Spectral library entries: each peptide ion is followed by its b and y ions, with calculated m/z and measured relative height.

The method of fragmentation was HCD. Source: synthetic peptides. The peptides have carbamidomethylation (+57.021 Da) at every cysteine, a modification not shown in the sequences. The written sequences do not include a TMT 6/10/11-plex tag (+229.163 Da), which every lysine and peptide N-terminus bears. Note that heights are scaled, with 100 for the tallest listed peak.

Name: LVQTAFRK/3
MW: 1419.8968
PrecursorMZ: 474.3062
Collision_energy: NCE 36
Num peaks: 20
266.692 4 y2^2+
340.226 6 y3^2+
343.254 48 b1
375.745 7 y4^2+
376.276 100 y1
426.269 5 y5^2+
442.323 50 b2
490.298 13 y6^2+
523.321 16 b7^2+
539.832 42 y7^2+
570.381 47 b3
671.429 34 b4
679.445 3 y3
742.466 26 b5
750.482 3 y4
851.530 7 y5
889.534 8 b6
979.589 7 y6
1045.636 3 b7
1078.657 4 y7

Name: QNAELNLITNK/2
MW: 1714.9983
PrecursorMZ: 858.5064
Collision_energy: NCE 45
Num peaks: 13
358.229 69 b1
376.276 44 y1
472.272 71 b2
490.319 24 y2
543.309 48 b3
591.366 35 y3
672.351 100 b4
704.450 12 y4
785.435 35 b5
817.534 4 y5
899.478 69 b6
931.577 4 y6
1012.562 15 b7

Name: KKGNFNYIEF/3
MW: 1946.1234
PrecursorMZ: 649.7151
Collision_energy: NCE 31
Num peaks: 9
166.086 26 y1
294.218 2 b1^2+
295.129 9 y2
558.379 5 b4^2+
631.913 5 b5^2+
688.935 50 b6^2+
770.466 100 b7^2+
827.008 53 b8^2+
891.529 31 b9^2+

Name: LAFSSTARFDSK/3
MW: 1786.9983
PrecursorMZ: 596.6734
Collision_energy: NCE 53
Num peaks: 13
343.254 87 b1
376.276 18 y1
414.291 100 b2
463.308 40 y2
561.360 34 b3
578.335 10 y3
614.330 1 y9^2+
648.392 18 b4
723.383 2 y11^2+
725.403 7 y4
735.424 7 b5
836.472 2 b6
907.509 1 b7

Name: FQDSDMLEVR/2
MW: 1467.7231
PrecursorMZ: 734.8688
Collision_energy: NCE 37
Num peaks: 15
175.119 87 y1
274.187 95 y2
377.239 33 b1
505.297 17 b2
516.314 7 y4
620.324 45 b3
647.354 82 y5
707.356 6 b4
822.383 100 b5
849.413 53 y7
953.424 54 b6
964.440 10 y8
1066.508 28 b7
1092.499 19 y9
1195.550 32 b8